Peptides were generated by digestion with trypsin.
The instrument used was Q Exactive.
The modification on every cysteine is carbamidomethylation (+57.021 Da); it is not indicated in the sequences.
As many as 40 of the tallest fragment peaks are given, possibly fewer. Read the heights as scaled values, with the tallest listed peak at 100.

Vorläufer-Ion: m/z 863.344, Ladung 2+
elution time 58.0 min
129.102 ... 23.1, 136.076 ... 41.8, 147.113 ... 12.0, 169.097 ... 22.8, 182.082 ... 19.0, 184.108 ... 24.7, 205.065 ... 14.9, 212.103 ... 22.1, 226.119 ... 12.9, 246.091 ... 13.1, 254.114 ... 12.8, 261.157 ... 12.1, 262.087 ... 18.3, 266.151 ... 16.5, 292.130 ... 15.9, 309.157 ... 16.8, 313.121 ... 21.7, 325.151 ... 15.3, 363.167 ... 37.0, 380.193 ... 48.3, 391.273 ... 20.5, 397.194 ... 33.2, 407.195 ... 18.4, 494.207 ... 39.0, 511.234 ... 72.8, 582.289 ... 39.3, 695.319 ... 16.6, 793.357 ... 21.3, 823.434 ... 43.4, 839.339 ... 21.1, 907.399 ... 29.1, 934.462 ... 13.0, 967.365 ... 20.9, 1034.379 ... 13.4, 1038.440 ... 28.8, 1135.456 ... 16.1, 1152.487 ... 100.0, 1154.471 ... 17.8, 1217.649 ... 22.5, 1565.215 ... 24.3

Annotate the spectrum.
182.082 [y(1) +Y], 313.121 [y(2) +M], 212.103 [b(2) +NP], 309.157 [b(3) +P], 380.193 [b(4) +A], 511.234 [b(5) +M], 695.319 [b(7) +PS], 907.399 [b(9) +PD], 1038.440 [b(10) +M], 1152.487 [b(12) +GG], 967.365 [y(10)-CH4SO], 292.130 [b(3)-NH3], 363.167 [b(4)-NH3], 494.207 [b(5)-NH3], 1135.456 [b(12)-NH3], 184.108 [a(2)], 169.097 [internal PA], 205.065 [internal GM[Oxidation]], 246.091 [internal MGG], 262.087 [internal GGM[Oxidation]], 266.151 [internal PPA], 397.194 [internal PPAM], 136.076 [Y immonium]

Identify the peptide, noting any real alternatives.
NPPAMPSPDMGGM[Oxidation]GGMY
Probability correct: 90%
Close rivals: NPPAMPSPDMGGMGGM[Oxidation]Y 5%
These differ only in where the modification sits.

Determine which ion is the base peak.
The signal at m/z 1152.487 is annotated b(12): the first 12 residues (NPPAMPSPDMGG), charge 1+.